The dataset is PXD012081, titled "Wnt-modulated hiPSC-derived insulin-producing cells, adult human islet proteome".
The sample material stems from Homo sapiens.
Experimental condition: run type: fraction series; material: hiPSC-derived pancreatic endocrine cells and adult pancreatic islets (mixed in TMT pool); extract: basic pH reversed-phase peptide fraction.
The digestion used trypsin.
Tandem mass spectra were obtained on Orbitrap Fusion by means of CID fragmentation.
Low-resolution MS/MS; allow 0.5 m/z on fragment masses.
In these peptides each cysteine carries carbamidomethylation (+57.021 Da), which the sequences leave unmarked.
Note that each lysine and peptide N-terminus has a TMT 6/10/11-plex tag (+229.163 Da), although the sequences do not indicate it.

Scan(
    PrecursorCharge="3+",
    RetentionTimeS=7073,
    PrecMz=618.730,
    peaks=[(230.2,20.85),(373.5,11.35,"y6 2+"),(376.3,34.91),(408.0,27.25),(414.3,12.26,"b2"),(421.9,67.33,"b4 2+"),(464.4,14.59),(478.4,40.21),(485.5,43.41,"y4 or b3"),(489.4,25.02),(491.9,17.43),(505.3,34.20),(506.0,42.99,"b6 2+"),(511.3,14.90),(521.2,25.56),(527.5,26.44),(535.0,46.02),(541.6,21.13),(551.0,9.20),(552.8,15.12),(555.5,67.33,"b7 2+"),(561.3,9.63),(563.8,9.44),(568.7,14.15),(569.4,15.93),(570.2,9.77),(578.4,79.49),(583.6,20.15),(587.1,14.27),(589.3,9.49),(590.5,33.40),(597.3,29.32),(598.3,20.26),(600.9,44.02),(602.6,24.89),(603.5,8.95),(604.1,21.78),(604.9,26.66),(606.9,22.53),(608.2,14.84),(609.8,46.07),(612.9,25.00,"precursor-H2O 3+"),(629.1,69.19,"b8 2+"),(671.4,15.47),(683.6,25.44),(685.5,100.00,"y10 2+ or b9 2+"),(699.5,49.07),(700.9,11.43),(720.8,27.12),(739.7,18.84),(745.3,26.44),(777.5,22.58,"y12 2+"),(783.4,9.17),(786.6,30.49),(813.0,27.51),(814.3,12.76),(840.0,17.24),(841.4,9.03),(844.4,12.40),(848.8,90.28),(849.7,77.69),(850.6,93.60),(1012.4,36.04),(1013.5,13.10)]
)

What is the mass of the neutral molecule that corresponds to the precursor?
1853.168 Da, where the mass equals 3 times (m/z − 1.00728).

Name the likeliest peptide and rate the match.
{"ALAKPAVFIPVNR": "secure, 99%"}

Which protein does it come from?
Probable ATP-dependent RNA helicase DHX37 (DHX37, Q8IY37), residues 229 to 241.

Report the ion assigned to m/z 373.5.
The ion y6 2+ accounts for m/z 373.5: the last 6 residues (FIPVNR), charge 2+.

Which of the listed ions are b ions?
b2, b4, b6, b7 and b8.